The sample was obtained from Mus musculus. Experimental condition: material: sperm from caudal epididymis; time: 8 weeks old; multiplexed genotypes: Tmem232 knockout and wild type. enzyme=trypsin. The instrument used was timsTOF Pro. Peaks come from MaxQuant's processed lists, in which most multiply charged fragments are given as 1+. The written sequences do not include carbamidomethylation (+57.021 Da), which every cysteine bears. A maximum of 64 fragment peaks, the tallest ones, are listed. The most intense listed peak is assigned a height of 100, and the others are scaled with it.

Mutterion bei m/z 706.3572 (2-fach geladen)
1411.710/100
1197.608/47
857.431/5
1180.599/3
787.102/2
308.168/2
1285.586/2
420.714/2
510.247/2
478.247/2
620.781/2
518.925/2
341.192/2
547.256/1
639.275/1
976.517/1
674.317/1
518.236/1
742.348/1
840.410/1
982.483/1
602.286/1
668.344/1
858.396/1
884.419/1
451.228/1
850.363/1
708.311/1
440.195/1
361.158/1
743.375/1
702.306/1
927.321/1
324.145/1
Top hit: VDPSRPMTPQQR, probability 90%
PTMs: none
Chemical formula: C58H98N20O19S
Monoisotopic mass: 1410.7038 Da
Mass error: -2.8 ppm
Explained intensity: 81%
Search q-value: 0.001
Protein: Adipocyte enhancer-binding protein 1 (Aebp1, Q640N1)
Location: 996-1007
Observed mass: 1410.700 Da
Order not shown by the fragments: V1-D2, P3-R5, P6-T8, P9-R12
Peak identities: 1411.71 precursor+; 1197.61 y10+; 857.43 y7+; 1180.60 y10-NH3+; 341.19 internal PSR; 840.41 y7-NH3+; 884.42 b8+